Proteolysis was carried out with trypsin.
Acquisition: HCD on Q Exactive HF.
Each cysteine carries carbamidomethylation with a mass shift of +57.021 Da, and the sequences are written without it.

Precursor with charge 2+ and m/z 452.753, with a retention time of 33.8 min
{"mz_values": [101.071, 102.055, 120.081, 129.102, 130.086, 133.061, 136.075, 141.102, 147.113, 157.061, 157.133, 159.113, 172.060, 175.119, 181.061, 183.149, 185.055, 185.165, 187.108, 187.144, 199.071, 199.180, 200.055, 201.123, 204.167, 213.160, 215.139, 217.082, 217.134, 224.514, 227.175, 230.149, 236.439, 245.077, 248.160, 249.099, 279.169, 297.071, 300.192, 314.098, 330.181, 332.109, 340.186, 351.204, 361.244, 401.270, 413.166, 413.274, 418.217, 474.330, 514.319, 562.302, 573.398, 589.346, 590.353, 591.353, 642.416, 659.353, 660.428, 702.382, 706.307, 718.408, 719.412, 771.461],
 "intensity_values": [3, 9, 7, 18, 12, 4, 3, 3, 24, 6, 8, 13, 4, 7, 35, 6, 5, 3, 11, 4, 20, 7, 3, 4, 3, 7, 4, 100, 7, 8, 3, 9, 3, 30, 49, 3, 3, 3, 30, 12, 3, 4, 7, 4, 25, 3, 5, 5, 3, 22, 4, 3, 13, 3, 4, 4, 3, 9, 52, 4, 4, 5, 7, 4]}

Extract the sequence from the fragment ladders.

Given a precursor m/z of 452.753 and a charge of 2+, the neutral mass equals 903.491 Da.

The y ladder begins at 19.018 (water plus a proton) and is read from the C-terminus:
y1 147.113: +128.095 = K
y2 248.160: +101.047 = T
y3 361.244: +113.084 = L/I
y4 474.330: +113.086 = L/I
y5 573.398: +99.068 = V
y6 660.428: +87.030 = S
Remaining mass between the last y ion and MH+: 244.07 = a gap that could be D + E, or M(+15.99) + P

b ions, from the N-terminus, starting at a proton (1.007):
b2 245.077: +244.070 = a gap that could be D + E, or M(+15.99) + P
b3 332.109: +87.032 = S

Combined: (244.070 Da)SVLLTK. These steps give only the mass of each gap. L = Leu or Ile.

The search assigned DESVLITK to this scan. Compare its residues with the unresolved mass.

244.070 Da is DE, whose residues add up to 244.070.
Total: 903.491 Da calculated, 903.491 Da from the precursor.

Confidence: 99%
Peak assignments:
147.113: y1
248.160: y2
361.244: y3
474.330: y4
573.398: y5
660.428: y6
245.077: b2
332.109: b3
129.102: y1-H2O
130.086: y1-NH3
230.149: y2-H2O
642.416: y6-H2O
771.461: y7-H2O
314.098: b3-H2O
413.166: b4-H2O
217.082: a2
159.113: int(SV-CO)
185.165: int(VL-CO)
187.108: int(SV)
187.144: int(IT-CO)
199.180: int(LI-CO)
213.160: int(VL)
215.139: int(IT)
227.175: int(LI)
300.192: int(SVL)
413.274: int(SVLI)
102.055: imm. E